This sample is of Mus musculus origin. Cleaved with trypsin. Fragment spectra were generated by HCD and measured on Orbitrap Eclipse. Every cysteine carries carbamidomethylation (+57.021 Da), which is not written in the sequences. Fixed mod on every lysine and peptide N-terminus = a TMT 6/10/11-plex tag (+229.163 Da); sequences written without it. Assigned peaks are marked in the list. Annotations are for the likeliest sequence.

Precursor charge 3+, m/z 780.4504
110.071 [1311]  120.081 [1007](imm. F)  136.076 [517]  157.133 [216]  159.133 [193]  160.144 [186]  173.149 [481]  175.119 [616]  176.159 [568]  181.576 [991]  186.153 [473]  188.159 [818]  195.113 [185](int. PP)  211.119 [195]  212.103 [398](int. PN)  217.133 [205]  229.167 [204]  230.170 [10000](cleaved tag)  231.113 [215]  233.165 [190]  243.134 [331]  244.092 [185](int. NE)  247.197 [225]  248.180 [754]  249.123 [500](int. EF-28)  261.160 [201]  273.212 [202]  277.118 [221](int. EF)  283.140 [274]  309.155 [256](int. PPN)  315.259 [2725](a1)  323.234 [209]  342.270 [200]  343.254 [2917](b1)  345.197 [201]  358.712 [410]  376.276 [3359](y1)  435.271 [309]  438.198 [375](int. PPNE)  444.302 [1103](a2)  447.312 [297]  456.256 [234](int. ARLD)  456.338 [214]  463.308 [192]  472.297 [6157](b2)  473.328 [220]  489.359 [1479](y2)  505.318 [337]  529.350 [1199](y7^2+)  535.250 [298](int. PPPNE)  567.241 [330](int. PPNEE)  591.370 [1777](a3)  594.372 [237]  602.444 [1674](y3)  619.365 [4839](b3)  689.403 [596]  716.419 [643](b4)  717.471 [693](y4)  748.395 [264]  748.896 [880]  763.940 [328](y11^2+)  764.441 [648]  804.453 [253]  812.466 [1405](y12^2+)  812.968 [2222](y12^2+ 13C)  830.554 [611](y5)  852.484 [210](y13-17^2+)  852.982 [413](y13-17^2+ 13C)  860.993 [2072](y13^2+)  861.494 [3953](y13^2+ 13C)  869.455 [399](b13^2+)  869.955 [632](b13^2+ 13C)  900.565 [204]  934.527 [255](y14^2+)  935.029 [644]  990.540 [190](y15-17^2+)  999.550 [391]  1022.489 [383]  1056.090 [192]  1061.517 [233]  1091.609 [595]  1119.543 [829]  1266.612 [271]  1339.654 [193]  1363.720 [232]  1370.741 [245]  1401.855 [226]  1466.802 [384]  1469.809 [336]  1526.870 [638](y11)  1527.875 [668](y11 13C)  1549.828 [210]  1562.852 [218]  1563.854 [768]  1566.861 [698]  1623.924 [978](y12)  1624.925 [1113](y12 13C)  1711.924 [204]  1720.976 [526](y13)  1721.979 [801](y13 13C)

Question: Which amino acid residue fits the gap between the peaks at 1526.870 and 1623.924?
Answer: They sit 97.054 apart, and that matches proline (P) (residue mass 97.053).

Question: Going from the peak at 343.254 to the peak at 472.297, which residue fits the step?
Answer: The step is 129.043; glutamate (E) has residue mass 129.043 and matches it.

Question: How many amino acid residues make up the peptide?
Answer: Peptide length = 16 residues.

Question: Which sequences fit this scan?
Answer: IEFPPPNEEARLDILK, very high

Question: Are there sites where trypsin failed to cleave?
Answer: After R11; 1 in total.

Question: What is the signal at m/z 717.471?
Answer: The signal at m/z 717.471 corresponds to y4, namely the last 4 residues (DILK), charge 1+.